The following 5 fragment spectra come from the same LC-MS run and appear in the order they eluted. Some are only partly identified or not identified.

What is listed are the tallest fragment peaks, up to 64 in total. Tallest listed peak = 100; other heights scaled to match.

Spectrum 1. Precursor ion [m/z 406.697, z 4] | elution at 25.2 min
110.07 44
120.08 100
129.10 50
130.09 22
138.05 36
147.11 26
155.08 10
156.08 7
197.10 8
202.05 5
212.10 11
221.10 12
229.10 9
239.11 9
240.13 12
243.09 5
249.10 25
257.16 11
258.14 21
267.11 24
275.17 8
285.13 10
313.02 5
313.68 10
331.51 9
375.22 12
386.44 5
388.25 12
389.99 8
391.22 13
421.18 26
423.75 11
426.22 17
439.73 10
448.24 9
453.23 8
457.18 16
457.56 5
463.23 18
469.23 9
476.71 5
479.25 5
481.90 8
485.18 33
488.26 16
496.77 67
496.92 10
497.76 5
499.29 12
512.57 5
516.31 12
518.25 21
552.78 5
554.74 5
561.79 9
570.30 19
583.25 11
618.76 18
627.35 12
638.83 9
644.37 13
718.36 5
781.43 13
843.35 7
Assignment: AM[+15.9949]EHFPNHQQLQK (prob. 99%)
Molecular formula: C70H106N22O21S
Monoisotopic mass: 1622.7624 Da
Intensity explained: 77%
Annotation: 110.07 = immonium H, 120.08 = immonium F, 129.10 = y1-H2O, 130.09 = y1-NH3, 147.11 = y1, 155.08 = b2-CH4SO, 212.10 = int. PN, 239.11 = int. EH-CO, 243.09 = b4++, 249.10 = int. EH-H2O, 257.16 = y2-H2O, 258.14 = y2-NH3, 267.11 = int. EH, 275.17 = y2, 285.13 = int. HF, 331.51 = y8+++, 388.25 = y3, 391.22 = y6++, 421.18 = b4-CH4SO, 426.22 = y10+++, 439.73 = y7-NH3++, 448.24 = y7++, 457.18 = a4, 469.23 = y11+++, 485.18 = b4, 488.26 = y8-NH3++, 496.77 = y8++, 499.29 = y4-NH3, 516.31 = y4, 518.25 = y12+++, 554.74 = b9++, 561.79 = y9-NH3++, 570.30 = y9++, 618.76 = b10++, 627.35 = y5-NH3, 638.83 = y10++, 644.37 = y5, 718.36 = int. PNHQQL, 781.43 = y6, 843.35 = b7

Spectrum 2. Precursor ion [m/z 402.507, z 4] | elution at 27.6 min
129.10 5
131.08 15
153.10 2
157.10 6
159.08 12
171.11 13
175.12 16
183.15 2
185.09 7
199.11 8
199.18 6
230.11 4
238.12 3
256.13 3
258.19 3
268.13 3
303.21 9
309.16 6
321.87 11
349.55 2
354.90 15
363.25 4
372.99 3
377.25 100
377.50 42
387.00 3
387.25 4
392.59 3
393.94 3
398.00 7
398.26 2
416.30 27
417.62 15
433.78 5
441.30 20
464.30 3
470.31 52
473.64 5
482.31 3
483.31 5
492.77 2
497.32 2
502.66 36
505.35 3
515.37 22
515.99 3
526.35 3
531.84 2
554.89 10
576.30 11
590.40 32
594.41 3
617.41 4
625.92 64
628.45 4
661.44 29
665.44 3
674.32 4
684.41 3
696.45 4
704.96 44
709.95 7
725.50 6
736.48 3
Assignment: TPSAAAVRKPIVLKR (prob. 99%)
Molecular formula: C72H131N23O18
Monoisotopic mass: 1606.0042 Da
Intensity explained: 83%
Annotation: 131.08 = int. SA-CO, 157.10 = int. PS-CO, 159.08 = int. SA, 171.11 = a2, 175.12 = y1, 185.09 = int. PS, 199.11 = b2, 230.11 = int. SAA, 238.12 = int. PSA-H2O, 256.13 = int. PSA, 258.19 = y4++, 268.13 = b3-H2O, 303.21 = y2, 363.25 = y6++, 377.25 = y14++++, 377.50 = y14++++ iso1, 393.94 = y10+++, 398.00 = p-H2O++++, 398.26 = p-NH3++++, 416.30 = y3, 417.62 = y11+++, 441.30 = y12+++, 470.31 = y13+++, 502.66 = y14+++, 505.35 = y8++, 515.37 = y4, 554.89 = y9++, 590.40 = y10++, 617.41 = y11-NH3++, 625.92 = y11++, 628.45 = y5, 661.44 = y12++, 696.45 = y13-NH3++, 704.96 = y13++, 725.50 = y6

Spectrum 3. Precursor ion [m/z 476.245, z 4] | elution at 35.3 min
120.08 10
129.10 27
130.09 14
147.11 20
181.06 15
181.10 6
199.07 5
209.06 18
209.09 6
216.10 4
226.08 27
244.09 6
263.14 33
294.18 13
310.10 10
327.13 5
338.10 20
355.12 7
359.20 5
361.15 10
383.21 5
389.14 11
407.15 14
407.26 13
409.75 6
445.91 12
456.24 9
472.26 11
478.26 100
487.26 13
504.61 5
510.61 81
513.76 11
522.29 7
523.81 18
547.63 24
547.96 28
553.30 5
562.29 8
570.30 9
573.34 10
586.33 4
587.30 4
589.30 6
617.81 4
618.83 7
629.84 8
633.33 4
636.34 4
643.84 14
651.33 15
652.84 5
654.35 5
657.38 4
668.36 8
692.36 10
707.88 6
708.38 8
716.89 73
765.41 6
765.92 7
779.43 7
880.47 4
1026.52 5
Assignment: ENEPPGRELTKEDLFK (prob. 99%)
Molecular formula: C83H132N22O29
Monoisotopic mass: 1900.9531 Da
Intensity explained: 57%
Annotation: 120.08 = immonium F, 129.10 = y1-H2O, 130.09 = y1-NH3, 147.11 = y1, 216.10 = a2, 226.08 = b2-H2O, 244.09 = b2, 294.18 = y2, 355.12 = b3-H2O, 383.21 = y13++++, 407.26 = y3, 445.91 = y11+++, 478.26 = y12+++, 510.61 = y13+++, 522.29 = y4, 553.30 = int. PGREL, 617.81 = b11-NH3++, 633.33 = y5-H2O, 651.33 = y5, 654.35 = int. PGRELT, 668.36 = y11++, 707.88 = y12-H2O++, 708.38 = y12-NH3++, 716.89 = y12++, 765.41 = y13++, 765.92 = y13++ iso1, 779.43 = y6, 880.47 = y7

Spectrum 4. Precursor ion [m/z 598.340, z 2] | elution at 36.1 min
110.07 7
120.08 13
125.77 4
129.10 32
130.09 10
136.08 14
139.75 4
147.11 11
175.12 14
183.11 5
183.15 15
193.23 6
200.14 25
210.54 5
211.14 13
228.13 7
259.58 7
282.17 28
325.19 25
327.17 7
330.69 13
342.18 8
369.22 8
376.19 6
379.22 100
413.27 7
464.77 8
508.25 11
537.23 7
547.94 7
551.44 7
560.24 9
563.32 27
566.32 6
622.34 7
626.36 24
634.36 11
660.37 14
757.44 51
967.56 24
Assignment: NLPLPPPPPPR at M+1 (prob. 70%); or N[+0.9840]LPLPPPPPPR (prob. 20%)
The extra dalton could be deamidation or an isotope peak.
Annotation (best match): 175.12 = y1, 183.15 = int. LP-CO, 200.14 = a2, 211.14 = int. LP, 228.13 = b2, 282.17 = y5++, 325.19 = b3, 330.69 = y6++, 369.22 = y3, 379.22 = y7++, 563.32 = y5, 757.44 = y7, 967.56 = y9

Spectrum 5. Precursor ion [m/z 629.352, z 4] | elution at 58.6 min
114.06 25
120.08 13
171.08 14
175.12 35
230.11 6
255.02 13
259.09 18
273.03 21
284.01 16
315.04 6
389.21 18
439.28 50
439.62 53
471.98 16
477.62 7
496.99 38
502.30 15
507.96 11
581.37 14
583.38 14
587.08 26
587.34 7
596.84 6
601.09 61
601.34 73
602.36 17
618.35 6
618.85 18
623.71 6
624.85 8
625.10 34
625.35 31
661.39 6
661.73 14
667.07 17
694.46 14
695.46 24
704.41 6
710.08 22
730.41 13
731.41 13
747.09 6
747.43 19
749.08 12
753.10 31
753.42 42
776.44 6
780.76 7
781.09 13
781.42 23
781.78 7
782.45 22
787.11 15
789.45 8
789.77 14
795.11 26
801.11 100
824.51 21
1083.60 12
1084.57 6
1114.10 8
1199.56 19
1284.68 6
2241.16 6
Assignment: [+42.0106]-AGSEELGLREDTLRVLAAFLRR (prob. 90%)
Molecular formula: C109H184N34O34
Monoisotopic mass: 2513.3714 Da
Intensity explained: 52%
Annotation: 114.06 = b1, 120.08 = immonium F, 171.08 = b2, 175.12 = y1, 230.11 = a3, 439.28 = y11+++, 439.62 = y11+++ iso1, 477.62 = y12+++, 601.09 = y21++++, 601.34 = y21++++ iso1, 624.85 = p-H2O++++, 625.10 = p-NH3++++, 625.35 = p-NH3++++ iso1, 667.07 = y17+++, 710.08 = y18+++, 753.10 = y19+++, 780.76 = b21+++, 781.09 = b21+++ iso1, 781.42 = b21+++ iso2, 801.11 = y21+++, 1083.60 = b20-H2O++, 1199.56 = b11

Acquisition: The sample was prepared from Homo sapiens. The proteins were cleaved with trypsin. For these spectra the fragmentation method was HCD.